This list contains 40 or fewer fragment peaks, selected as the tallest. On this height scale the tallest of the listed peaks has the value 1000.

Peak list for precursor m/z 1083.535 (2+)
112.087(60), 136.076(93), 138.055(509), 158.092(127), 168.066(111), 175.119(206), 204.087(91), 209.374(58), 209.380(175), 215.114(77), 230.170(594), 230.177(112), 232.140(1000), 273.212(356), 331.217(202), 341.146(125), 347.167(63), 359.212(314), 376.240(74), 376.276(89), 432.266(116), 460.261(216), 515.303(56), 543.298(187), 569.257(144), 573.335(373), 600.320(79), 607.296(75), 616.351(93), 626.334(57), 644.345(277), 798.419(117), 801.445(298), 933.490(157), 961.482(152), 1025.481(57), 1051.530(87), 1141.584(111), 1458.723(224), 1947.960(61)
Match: [+229.1629]-ETM[+15.9949]TPGYPQDLDIIDGR
How sure: 0.99
Other contenders: -
Modified residues: a TMT 6/10/11-plex tag on the N-terminus and oxidation on M3
Formula: C90[13C]4H149N22[15N]O33S
Calculated mass: 2165.0513 Da
Explained intensity: 72%
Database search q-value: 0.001
Interpreted peaks:
112.087(60) <immonium R-NH3>, 136.076(93) <immonium Y>, 138.055(509) <?>, 158.092(127) <y1-NH3+>, 168.066(111) <?>, 175.119(206) <y1+>, 204.087(91) <?>, 209.374(58) <?>, 209.380(175) <?>, 215.114(77) <y2-NH3+>, 230.170(594) <intact tag>, 230.177(112) <?>, 232.140(1000) <y2+>, 273.212(356) <?>, 331.217(202) <a1+>, 341.146(125) <internal-PQD>, 347.167(63) <y3+>, 359.212(314) <b1+>, 376.240(74) <?>, 376.276(89) <?>, 432.266(116) <a2+>, 460.261(216) <b2+>, 515.303(56) <?>, 543.298(187) <b3-CH4SO+>, 569.257(144) <internal-PQDLD>, 573.335(373) <y5+>, 600.320(79) <?>, 607.296(75) <b3+>, 616.351(93) <?>, 626.334(57) <?>, 644.345(277) <b4-CH4SO+>, 798.419(117) <b6-CH4SO+>, 801.445(298) <y7+>, 933.490(157) <?>, 961.482(152) <b7-CH4SO+>, 1025.481(57) <b7+>, 1051.530(87) <prec-CH4SO++>, 1141.584(111) <y10+>, 1458.723(224) <y13+>, 1947.960(61) <?>

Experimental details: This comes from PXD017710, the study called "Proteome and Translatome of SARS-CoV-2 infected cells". This one is from Homo sapiens. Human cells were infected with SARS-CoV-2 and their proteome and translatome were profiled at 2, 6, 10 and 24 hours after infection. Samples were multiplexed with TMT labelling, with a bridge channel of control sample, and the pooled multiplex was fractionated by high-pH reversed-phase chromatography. Sample details: run type: fraction series; material: cells; fraction: 2. Digestion protease: trypsin. MS2 spectra: HCD, acquired on Q Exactive HF.